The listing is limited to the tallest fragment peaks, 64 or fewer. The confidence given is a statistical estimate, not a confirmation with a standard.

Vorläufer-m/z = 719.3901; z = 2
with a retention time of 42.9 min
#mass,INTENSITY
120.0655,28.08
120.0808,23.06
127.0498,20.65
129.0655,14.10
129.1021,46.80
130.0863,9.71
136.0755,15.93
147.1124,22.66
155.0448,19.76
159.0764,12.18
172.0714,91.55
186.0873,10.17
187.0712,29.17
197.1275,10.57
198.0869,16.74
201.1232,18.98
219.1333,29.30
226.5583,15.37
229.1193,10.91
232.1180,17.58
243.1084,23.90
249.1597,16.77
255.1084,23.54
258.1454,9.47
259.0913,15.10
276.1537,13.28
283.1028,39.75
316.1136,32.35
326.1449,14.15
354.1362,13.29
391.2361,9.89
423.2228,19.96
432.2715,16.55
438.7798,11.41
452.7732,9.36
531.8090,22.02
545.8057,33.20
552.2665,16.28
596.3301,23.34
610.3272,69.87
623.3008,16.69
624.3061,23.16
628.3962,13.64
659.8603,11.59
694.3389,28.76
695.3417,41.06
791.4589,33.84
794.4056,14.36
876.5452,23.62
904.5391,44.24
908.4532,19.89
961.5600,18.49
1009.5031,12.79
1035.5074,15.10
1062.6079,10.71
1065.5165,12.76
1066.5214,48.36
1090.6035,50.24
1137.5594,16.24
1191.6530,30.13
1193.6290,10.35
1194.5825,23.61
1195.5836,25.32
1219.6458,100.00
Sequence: FKRPVYIGEEVT
Conf.: firm
Could also be: -
Elemental formula: C67H104N16O19; Calculated monoisotopic mass: 1436.7664 Da; Mass error: -0.5 ppm; Matched intensity: 40%; From protein: Acyl dehydratase (Ferpe_0542, H9UAY7); Position in protein: 84-95; Organism: Fervidobacterium pennivorans; Peptide ends: one end was not made by the enzyme; Order not shown by the fragments: F1-R3, P4-V5
Ion assignments: 120.0655 -> y1 | 120.0808 -> imm. F | 136.0755 -> imm. Y | 201.1232 -> y2-H2O | 219.1333 -> y2 | 316.1136 -> int(GEE) | 432.2715 -> b3 | 452.7732 -> b7 2+ | 545.8057 -> b9 2+ | 610.3272 -> b10 2+ | 628.3962 -> b5 | 659.8603 -> b11 2+ | 791.4589 -> b6 | 876.5452 -> a7 | 904.5391 -> b7 | 961.5600 -> b8 | 1062.6079 -> a9 | 1090.6035 -> b9 | 1191.6530 -> a10 | 1219.6458 -> b10

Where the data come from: The analysed material came from Fervidobacterium pennivorans DSM 9078. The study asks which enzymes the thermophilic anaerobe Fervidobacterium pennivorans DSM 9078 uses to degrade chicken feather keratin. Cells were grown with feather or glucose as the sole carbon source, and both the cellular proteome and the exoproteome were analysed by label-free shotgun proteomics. Experimental condition: strain: DSM 9078; genome: CP003260. Enzyme used for proteolysis: trypsin. Analysis was carried out on Orbitrap Exploris 480.